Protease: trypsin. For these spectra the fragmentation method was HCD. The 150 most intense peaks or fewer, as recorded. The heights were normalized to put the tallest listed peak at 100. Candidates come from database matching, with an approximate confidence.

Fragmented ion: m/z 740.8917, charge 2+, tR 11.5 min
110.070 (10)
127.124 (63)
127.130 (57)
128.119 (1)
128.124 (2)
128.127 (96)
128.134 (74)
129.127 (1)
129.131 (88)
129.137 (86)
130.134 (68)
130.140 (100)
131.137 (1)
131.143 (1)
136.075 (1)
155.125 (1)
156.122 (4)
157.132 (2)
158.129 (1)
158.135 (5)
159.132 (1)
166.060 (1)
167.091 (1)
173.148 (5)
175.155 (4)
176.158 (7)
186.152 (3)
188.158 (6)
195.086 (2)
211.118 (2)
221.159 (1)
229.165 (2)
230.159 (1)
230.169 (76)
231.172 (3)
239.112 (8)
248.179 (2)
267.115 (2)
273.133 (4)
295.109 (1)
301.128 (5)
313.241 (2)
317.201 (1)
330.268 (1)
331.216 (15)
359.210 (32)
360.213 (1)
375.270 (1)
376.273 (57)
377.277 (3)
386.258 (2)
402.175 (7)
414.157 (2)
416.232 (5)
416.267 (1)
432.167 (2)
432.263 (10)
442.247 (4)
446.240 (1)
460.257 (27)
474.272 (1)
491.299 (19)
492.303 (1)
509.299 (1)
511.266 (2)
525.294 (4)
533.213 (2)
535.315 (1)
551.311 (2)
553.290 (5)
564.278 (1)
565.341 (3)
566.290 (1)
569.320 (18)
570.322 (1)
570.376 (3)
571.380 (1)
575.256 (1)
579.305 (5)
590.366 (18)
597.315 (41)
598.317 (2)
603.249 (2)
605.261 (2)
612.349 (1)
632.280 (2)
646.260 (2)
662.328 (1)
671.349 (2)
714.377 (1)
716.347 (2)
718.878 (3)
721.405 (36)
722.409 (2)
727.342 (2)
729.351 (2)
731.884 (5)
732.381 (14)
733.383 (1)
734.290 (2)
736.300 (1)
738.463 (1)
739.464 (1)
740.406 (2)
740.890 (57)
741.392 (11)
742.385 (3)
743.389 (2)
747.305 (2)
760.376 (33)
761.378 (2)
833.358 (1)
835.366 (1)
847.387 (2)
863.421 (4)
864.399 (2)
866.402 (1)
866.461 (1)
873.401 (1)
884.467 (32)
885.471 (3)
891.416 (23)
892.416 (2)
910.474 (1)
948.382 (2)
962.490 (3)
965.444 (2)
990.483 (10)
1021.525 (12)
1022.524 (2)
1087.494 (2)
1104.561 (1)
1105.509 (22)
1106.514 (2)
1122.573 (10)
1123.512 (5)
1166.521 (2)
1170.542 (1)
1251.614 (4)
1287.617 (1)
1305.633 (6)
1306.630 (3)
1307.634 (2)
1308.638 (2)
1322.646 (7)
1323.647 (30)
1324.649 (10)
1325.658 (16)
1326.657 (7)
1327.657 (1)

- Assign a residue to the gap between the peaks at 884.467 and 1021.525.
  For a gap of 137.058, the match is histidine (H), with residue mass 137.059.

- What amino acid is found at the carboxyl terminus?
  K, that is, lysine.

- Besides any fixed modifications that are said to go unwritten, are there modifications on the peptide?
  Yes, it bears a TMT 6/10/11-plex tag on the N-terminus and a TMT 6/10/11-plex tag on K8.

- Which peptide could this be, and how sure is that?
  {"(tmt)-ETHYMVDK(tmt)": "almost certain, 99%"}

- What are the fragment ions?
  130.140 is tag reporter; 128.127 is tag reporter; 129.131 is tag reporter; 129.137 is tag reporter; 230.169 is cleaved tag; 128.134 is tag reporter; 130.134 is tag reporter; 127.124 is tag reporter; 127.130 is tag reporter; 740.890 is precursor^2; 376.273 is y_1; 597.315 is b_3; 721.405 is y_4; 760.376 is b_4; 884.467 is y_5; 359.210 is b_1; 460.257 is b_2; 891.416 is b_5; 1105.509 is b_7; 491.299 is y_2; 590.366 is y_3; 569.320 is a_3; 331.216 is a_1; 732.381 is precursor-17^2; 1021.525 is y_6; 741.392 is precursor^2 isotope; 432.263 is a_2; 1122.573 is y_7; 990.483 is b_6; 110.070 is immonium H; 239.112 is internal TH; 402.175 is internal THY; 579.305 is b_3-18; 731.884 is precursor-18^2; 301.128 is internal HY; 863.421 is a_5; 442.247 is b_2-18; 273.133 is internal HY-28; 962.490 is a_6; 885.471 is y_5 isotope; 231.172 is cleaved tag isotope; 377.277 is y_1 isotope; 598.317 is b_3 isotope; 511.266 is y_6^2; 761.378 is b_4 isotope; 1106.514 is b_7 isotope; 533.213 is internal THYM; 432.167 is internal HYM; 722.409 is y_4 isotope; 892.416 is b_5 isotope; 267.115 is internal YM-28; 1022.524 is y_6 isotope; 1087.494 is b_7-18; 128.124 is tag reporter; 211.118 is internal TH-28; 360.213 is b_1 isotope; 474.272 is y_2-17; 136.075 is immonium Y; 131.137 is tag reporter; 570.322 is a_3 isotope; 295.109 is internal YM; 131.143 is tag reporter; 129.127 is tag reporter; 873.401 is b_5-18; 1104.561 is y_7-18; 866.461 is y_5-18; 492.303 is y_2 isotope

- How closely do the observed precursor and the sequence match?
  The theoretical value, m/z 740.8971, yields a relative error of -7.4 ppm.

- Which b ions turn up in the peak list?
  b1, b2, b3, b4, b5, b6 and b7.

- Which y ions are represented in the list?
  y1, y2, y3, y4, y5, y6 and y7.